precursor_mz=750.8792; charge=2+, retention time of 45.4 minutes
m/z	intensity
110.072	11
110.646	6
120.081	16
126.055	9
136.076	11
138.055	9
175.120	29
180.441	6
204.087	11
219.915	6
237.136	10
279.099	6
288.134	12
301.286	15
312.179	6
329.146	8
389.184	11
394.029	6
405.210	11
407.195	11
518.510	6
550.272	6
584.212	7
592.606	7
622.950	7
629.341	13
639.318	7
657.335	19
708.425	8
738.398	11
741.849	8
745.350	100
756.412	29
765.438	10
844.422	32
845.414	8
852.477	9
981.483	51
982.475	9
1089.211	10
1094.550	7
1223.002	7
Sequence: GTFTLHVPQDTER
Match confidence: very strong
Molecular formula: C65H101N19O22 | Calculated mass: 1499.7369 Da | Intensity explained: 65% | Cleavages seen: 6 of 12 | Source protein: Cartilage intermediate layer protein 1 (CILP, O75339) | Protein positions: 524-536 | Species: Homo sapiens | Order not fixed by the main ion series: G1-T4, P8-D10, T11-E12
Fragment matches: y6 at 745.350; y8 at 981.483; y7 at 844.422; y1 at 175.120; b7 at 756.412; b6 at 657.335; imm. F at 120.081; a6 at 629.341; b3-H2O at 288.134; b4 at 407.195; imm. H at 110.072; y3 at 405.210; b4-H2O at 389.184; b7-H2O at 738.398; int(HV) at 237.136; y9 at 1094.550; b6-H2O at 639.318

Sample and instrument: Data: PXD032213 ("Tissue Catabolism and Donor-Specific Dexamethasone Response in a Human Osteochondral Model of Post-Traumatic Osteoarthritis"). Source organism: Homo sapiens. Sample details: material: articular cartilage; clinical group: normal (Collins grade 0-1); treatment: no treatment; time: 21 days culture; medium: low-glucose phenol red-free DMEM. Cleavage enzyme: trypsin. The peptide ions were fragmented by HCD; the mass spectrometer was Q Exactive HF-X.